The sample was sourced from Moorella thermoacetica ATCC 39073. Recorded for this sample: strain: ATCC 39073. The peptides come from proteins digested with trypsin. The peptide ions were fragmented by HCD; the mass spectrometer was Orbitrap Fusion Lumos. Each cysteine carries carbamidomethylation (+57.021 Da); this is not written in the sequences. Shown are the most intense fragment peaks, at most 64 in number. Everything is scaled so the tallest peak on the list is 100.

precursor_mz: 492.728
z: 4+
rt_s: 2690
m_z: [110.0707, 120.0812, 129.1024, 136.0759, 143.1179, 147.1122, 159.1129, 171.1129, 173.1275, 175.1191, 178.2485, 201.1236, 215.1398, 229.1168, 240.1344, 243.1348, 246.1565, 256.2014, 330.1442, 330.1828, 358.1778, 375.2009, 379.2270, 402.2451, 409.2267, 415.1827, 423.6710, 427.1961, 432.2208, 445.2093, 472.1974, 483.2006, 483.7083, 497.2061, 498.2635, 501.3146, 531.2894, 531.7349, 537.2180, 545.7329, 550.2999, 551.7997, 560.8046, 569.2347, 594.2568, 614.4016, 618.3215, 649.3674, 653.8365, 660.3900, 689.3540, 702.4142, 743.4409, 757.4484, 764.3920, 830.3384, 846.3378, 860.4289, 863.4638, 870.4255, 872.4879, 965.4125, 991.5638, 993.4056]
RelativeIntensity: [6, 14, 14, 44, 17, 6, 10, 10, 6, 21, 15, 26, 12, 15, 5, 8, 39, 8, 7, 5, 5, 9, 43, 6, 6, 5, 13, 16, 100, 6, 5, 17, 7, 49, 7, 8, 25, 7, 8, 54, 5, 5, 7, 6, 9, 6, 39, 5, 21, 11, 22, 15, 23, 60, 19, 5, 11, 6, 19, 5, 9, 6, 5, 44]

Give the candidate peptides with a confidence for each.
1) YMHHYNFPPYSVGEAR 0.99

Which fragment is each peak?
175.1191 = y1; 246.1565 = y2; 375.2009 = y3; 432.2208 = y4; 531.2894 = y5; 618.3215 = y6; 569.2347 = b4; 846.3378 = b6; 423.6710 = b6^2; 993.4056 = b7; 497.2061 = b7^2; 545.7329 = b8^2; 594.2568 = b9^2; 860.4289 = y8-H2O; 537.2180 = b8-NH3^2; 965.4125 = a7; 358.1778 = int(PPY); 445.2093 = int(PPYS); 110.0707 = immonium H; 120.0812 = immonium F; 136.0759 = immonium Y

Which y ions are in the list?
y1, y2, y3, y4, y5 and y6.